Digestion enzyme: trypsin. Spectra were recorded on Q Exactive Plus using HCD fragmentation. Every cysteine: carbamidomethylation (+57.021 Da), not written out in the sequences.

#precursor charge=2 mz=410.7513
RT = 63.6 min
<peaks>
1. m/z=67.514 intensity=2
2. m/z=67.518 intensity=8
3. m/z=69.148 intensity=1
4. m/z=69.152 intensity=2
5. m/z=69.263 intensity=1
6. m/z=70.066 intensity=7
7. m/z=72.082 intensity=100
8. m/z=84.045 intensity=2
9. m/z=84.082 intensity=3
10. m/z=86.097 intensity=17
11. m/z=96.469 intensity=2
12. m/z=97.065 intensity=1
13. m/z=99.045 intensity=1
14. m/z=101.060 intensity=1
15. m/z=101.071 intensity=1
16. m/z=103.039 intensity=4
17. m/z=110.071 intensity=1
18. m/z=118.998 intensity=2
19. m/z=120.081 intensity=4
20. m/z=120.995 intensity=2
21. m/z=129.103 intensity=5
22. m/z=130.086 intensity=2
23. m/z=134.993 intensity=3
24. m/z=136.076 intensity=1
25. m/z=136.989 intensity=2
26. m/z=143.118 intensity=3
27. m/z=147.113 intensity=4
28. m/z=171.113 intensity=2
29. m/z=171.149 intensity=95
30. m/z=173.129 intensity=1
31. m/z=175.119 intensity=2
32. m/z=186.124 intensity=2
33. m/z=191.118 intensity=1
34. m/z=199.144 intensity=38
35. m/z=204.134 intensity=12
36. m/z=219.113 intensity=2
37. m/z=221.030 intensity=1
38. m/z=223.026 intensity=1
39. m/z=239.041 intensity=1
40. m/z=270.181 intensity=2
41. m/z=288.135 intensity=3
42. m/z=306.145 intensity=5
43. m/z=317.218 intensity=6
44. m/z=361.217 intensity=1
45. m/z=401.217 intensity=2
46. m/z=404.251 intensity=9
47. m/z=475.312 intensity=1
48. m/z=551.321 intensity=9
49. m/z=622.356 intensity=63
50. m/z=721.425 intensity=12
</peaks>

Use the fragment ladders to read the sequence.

Given a precursor m/z of 410.7513 and a charge of 2+, the neutral mass equals 819.488 Da.

From the C-terminus, the y series, with water plus one proton (19.018) as its origin:
y1 147.113: +128.095 = K
y2 204.134: +57.021 = G
y3 317.218: +113.084 = L/I
y4 404.251: +87.033 = S
y5 551.321: +147.070 = F
y6 622.356: +71.035 = A
y7 721.425: +99.069 = V
Last y ion to whole peptide (MH+): 99.07 = V

Beginning at a proton (1.007), read the b ions from the N-terminus:
b2 199.144: +198.137 = maybe V + V
b3 270.181: +71.037 = A

Sequence matched: VVAFSLGK (theoretical mass 819.485 Da). The steps do not tell L from I, so the letters chosen there are not shown by the ladders.

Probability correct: 0.99
Fragment assignments: 72.082: imm. V, 84.082: imm. K-NH3, 86.097: imm. L/I, 120.081: imm. F, 129.103: y(1)-H2O, 130.086: y(1)-NH3, 143.118: int. VA-CO, 147.113: y(1), 171.113: int. VA, 171.149: a(2), 186.124: y(2)-H2O, 191.118: int. AF-CO, 199.144: b(2), 204.134: y(2), 219.113: int. AF, 270.181: b(3), 288.135: int. AFS-H2O, 306.145: int. AFS, 317.218: y(3), 361.217: y(7) 2+, 404.251: y(4), 551.321: y(5), 622.356: y(6), 721.425: y(7)